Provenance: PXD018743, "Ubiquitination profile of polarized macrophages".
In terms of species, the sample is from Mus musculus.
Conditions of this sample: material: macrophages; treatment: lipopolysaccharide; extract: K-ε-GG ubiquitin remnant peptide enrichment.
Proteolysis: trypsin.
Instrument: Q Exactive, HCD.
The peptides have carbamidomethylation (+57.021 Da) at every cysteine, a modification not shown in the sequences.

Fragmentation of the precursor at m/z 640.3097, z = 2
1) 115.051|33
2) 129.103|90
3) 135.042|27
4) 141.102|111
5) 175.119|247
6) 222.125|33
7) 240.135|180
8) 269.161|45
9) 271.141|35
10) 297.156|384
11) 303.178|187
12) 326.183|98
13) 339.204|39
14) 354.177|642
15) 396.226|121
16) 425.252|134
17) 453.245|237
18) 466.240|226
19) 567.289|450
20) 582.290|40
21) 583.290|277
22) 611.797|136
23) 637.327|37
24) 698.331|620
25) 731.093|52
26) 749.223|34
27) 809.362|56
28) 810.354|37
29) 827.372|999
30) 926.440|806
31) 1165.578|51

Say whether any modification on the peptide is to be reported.
Yes. Modification(s): cyclisation to pyroglutamate on the N-terminus and a diglycine remnant of ubiquitin on K2.

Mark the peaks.
175.119 (y1+), 303.178 (y2+), 326.183 (a2+), 354.177 (b2+), 425.252 (a3+), 453.245 (b3+), 466.240 (y3+), 567.289 (y4+), 582.290 (b4+), 698.331 (y5+), 809.362 (y6-H2O+), 827.372 (y6+), 926.440 (y7+)

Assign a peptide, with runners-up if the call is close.
[Gln->pyro-Glu]-QK[GG]VEMTYQR
ID confidence: near certain
Other possibilities: none close

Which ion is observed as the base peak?
For m/z 827.372, the assignment is y6+: the last 6 residues (EMTYQR), charge 1+.

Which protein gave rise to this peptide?
UMP-CMP kinase 2, mitochondrial (Cmpk2, Q3U5Q7), residues 408 to 416.

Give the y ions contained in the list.
y1, y2, y3, y4, y5, y6 and y7.

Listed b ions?
b2, b3 and b4.